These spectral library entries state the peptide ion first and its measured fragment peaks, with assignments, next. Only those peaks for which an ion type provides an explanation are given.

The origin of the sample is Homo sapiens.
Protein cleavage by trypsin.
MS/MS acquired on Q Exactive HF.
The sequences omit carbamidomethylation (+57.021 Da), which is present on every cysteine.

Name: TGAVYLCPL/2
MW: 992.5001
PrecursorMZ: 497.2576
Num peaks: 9
133.04 27 Imm-C(cam)
136.08 14 Imm-Y
159.08 12 b2
229.15 100 y2
230.11 20 b3
301.19 9 a4
329.18 18 b4
389.18 10 y3
492.24 9 b5
How sure: 0.99

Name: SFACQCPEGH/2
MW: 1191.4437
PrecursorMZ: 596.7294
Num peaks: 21
110.07 19 Imm-H
120.08 12 Imm-F
133.04 7 Imm-C(cam)
156.08 16 y1
207.11 100 a2
213.10 20 y2
227.10 5 PE internal
232.08 12 AC internal
235.11 35 b2
284.12 6 PEG internal
306.14 11 b3
324.13 6 y3-H2O
360.14 6 ACQ internal
435.16 5 y7-H2O^2+
439.19 41 y4
444.16 7 y7^2+
599.23 17 y5
710.26 13 y6-NH3
727.27 8 y6
887.32 21 y7
958.36 20 y8
How sure: 0.99